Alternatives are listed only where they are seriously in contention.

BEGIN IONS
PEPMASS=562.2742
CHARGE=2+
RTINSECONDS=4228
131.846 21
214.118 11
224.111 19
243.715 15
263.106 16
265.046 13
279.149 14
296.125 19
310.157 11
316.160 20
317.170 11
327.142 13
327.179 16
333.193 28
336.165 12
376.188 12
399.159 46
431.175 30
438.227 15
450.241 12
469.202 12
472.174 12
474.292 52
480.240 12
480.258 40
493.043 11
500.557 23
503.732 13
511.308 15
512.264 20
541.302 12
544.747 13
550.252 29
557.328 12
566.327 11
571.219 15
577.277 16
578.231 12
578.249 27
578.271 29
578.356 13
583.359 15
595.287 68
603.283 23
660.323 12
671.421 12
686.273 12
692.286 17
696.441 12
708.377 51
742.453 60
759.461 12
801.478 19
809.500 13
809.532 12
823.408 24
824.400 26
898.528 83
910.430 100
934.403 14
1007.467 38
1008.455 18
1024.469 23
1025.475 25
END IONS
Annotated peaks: {"b2": 214.12, "y2-NH3": 316.16, "y2": 333.19, "LDF internal": 376.19, "SDLD internal": 431.18, "y3": 480.26, "y8-H2O 2+": 503.73, "y4-H2O": 577.28, "y4-NH3": 578.27, "y4": 595.29, "y5": 708.38, "y6": 823.41, "y7": 910.43, "y8": 1024.47, "y8 13C": 1025.48}
Possible peptides:
1) VNSDLDFWK (0.99)
Mods: none
Calculated monoisotopic mass: 1122.5346 Da
Precursor mass error: -0.6 ppm
Backbone bonds with an ion: 7 of 8
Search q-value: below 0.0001
Species: Schizosaccharomyces pombe
Neutral mass: 1122.534 Da

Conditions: Sample origin: Schizosaccharomyces pombe 927. Sample conditions: material: mitochondria; extract: anti-cMyc immunoprecipitate. Proteins were subjected to digestion with trypsin. The spectra were recorded on timsTOF Pro.